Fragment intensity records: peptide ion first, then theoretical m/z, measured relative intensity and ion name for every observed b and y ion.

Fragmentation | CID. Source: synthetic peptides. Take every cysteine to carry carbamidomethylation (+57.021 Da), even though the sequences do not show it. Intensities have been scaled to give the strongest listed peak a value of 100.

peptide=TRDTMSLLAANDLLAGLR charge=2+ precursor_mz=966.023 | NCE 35
- 373.1830 | 7 b3+
- 416.2616 | 6 y4+
- 495.2579 | 2 b9++
- 529.3456 | 4 y5+
- 530.7764 | 3 b10++
- 563.8326 | 2 y11++
- 605.2712 | 2 b5+
- 642.4297 | 100 y6+
- 645.3113 | 2 b12++
- 692.3032 | 3 b6+
- 757.4567 | 5 y7+
- 758.3954 | 3 b14++
- 805.3873 | 5 b7+
- 837.4482 | 1 y16++
- 871.4996 | 9 y8+
- 878.9667 | 2 b17++
- 915.4987 | 1 y17++
- 918.4713 | 12 b8+
- 942.5367 | 20 y9+
- 989.5084 | 7 b9+
- 1013.5738 | 26 y10+
- 1060.5455 | 3 b10+
- 1126.6578 | 21 y11+
- 1174.5885 | 4 b11+
- 1239.7419 | 8 y12+
- 1289.6155 | 91 b12+
- 1326.7739 | 12 y13+
- 1402.6995 | 6 b13+
- 1457.8145 | 3 y14+
- 1515.7836 | 9 b14+
- 1558.8622 | 18 y15+
- 1586.8207 | 5 b15+
- 1643.8422 | 4 b16+
- 1673.8890 | 9 y16+
- 1756.9261 | 6 b17+

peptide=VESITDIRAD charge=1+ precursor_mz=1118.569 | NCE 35
- 361.1830 | 4 y3+
- 474.2671 | 100 y4+
- 589.2940 | 3 y5+
- 645.3090 | 2 b6+
- 690.3417 | 2 y6+
- 803.4258 | 3 y7+
- 890.4578 | 71 y8+
- 914.4942 | 43 b8+
- 985.5313 | 44 b9+
- 1019.5004 | 2 y9+

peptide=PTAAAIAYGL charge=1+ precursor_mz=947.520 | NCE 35
- 341.1819 | 4 b4+
- 352.1867 | 1 y3+
- 412.2191 | 12 b5+
- 525.3031 | 33 b6+
- 536.3079 | 3 y5+
- 596.3402 | 50 b7+
- 607.3450 | 3 y6+
- 678.3821 | 2 y7+
- 749.4192 | 3 y8+
- 759.4036 | 100 b8+
- 816.4250 | 46 b9+

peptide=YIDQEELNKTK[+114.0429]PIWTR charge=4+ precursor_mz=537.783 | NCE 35
- 276.1666 | 2 y2+
- 277.1547 | 7 b2+
- 336.6950 | 6 y5++
- 392.1816 | 1 b3+
- 457.7640 | 4 y6++
- 462.2459 | 14 y3+
- 492.9158 | 3 b11+++
- 500.6158 | 2 y11+++
- 508.2878 | 2 y7++
- 520.2402 | 3 b4+
- 562.9614 | 3 b13+++
- 572.3353 | 2 y8++
- 575.3300 | 2 y4+
- 586.3162 | 6 y13+++
- 624.6585 | 100 y14+++
- 629.3568 | 6 y9++
- 649.2828 | 3 b5+
- 672.3828 | 18 y5+
- 685.8988 | 6 y10++
- 738.8701 | 3 b11++
- 750.4201 | 3 y11++
- 778.3254 | 4 b6+
- 814.9414 | 4 y12++